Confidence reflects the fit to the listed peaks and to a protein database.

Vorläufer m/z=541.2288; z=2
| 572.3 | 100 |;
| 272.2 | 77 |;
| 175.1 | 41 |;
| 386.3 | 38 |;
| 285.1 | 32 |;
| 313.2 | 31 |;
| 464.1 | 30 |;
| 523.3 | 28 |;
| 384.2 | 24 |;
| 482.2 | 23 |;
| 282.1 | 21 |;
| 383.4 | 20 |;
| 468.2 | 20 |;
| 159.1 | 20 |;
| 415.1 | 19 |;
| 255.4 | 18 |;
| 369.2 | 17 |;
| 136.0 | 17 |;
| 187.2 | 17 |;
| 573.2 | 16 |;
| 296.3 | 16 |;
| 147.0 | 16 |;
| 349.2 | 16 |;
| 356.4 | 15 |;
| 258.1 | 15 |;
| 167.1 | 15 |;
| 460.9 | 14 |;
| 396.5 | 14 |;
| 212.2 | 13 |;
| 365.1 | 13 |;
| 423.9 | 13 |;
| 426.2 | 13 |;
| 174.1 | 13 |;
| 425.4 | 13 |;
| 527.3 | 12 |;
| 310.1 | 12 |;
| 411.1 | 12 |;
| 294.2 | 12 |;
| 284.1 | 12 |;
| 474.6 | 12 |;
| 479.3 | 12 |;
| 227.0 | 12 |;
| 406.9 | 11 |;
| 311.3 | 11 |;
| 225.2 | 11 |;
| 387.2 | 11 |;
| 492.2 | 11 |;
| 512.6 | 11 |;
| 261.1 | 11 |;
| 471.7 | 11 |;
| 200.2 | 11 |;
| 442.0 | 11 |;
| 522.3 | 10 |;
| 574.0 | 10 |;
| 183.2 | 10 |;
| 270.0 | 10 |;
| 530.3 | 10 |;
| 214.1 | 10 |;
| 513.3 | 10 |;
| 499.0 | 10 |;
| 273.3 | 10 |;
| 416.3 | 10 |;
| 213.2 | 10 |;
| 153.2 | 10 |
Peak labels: 572.3 (y6); 272.2 (y2); 175.1 (y1); 573.2 (y6 M+1); 258.1 (b3-H3PO4)
Peptide: GS[+79.9663]MGPATGAPR, probability 75%; alternatively GSMGPAT[+79.9663]GAPR, probability 20%
Too few site-determining ions to place the modification firmly.

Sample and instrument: Sample from Mus musculus. The instrument used was Orbitrap Fusion Lumos. Fragment masses are of low resolution, good to about 0.5 m/z.